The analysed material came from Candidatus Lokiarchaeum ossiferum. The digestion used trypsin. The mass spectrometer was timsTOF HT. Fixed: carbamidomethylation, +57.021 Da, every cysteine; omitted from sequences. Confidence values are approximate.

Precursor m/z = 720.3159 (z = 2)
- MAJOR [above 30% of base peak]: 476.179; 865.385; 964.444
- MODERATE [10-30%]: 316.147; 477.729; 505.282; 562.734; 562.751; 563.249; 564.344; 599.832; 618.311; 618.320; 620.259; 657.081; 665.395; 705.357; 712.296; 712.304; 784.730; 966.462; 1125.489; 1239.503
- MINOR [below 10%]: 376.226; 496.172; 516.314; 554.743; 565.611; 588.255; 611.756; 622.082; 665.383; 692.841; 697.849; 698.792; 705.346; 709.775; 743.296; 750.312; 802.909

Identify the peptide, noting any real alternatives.
SLDCVCSNQGATK
Conf.: 99%

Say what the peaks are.
316.147: b3 | 376.226: y4 | 476.179: b4 | 562.751: y10^2 | 611.756: y11-17^2 | 618.320: y6 | 620.259: y11^2 | 705.357: y7 | 865.385: y8 | 964.444: y9 | 1239.503: y11

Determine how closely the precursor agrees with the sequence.
A theoretical m/z of 720.3163 puts the error at -0.6 ppm.

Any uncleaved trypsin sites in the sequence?
No missed cleavages.

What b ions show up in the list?
b3 and b4.

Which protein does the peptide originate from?
DNA replication and repair protein RecF (NEF87_004889, A0ABY6I1B4), residues 782 to 794.